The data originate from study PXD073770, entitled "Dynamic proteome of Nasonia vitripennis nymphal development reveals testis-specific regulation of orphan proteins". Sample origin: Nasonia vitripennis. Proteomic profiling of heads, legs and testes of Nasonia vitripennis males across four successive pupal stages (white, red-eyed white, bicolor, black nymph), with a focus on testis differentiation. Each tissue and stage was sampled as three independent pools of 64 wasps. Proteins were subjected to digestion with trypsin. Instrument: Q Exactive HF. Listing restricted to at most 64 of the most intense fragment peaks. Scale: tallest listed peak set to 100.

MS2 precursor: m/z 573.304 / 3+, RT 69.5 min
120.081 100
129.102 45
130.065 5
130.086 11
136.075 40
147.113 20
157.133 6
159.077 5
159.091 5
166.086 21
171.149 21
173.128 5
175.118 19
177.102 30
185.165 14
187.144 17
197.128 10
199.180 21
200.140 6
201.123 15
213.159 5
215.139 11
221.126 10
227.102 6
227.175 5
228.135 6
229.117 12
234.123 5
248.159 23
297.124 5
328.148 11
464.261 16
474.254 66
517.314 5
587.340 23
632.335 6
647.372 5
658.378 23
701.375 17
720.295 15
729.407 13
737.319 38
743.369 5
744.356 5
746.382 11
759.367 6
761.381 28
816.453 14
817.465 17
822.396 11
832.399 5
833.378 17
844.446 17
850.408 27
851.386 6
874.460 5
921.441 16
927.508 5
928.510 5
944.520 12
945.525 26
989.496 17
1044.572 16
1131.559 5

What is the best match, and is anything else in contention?
KFNLEELDAALPETK
Reliability: 99%

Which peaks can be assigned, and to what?
y1+ (147.11), y2+ (248.16), y4+ (474.25), y5+ (587.34), y6+ (658.38), y7+ (729.41), y8+ (844.45), b5+ (632.34), b6+ (761.38), b7+ (874.46), b8+ (989.50), b10+ (1131.56), y1-H2O+ (129.10), y1-NH3+ (130.09), y4-NH3++ (229.12), b6-H2O+ (743.37), b6-NH3+ (744.36), internal-PET (328.15), F immonium (120.08)

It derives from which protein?
Eukaryotic translation initiation factor 2 subunit 2 (100120982, A0A7M7IWJ0), residues 74 to 88.

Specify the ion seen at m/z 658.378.
The peak at m/z 658.378 is y6+: the last 6 residues (ALPETK), charge 1+.

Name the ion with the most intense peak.
The peak at m/z 120.081 is the ion F immonium, which here means the immonium ion of phenylalanine.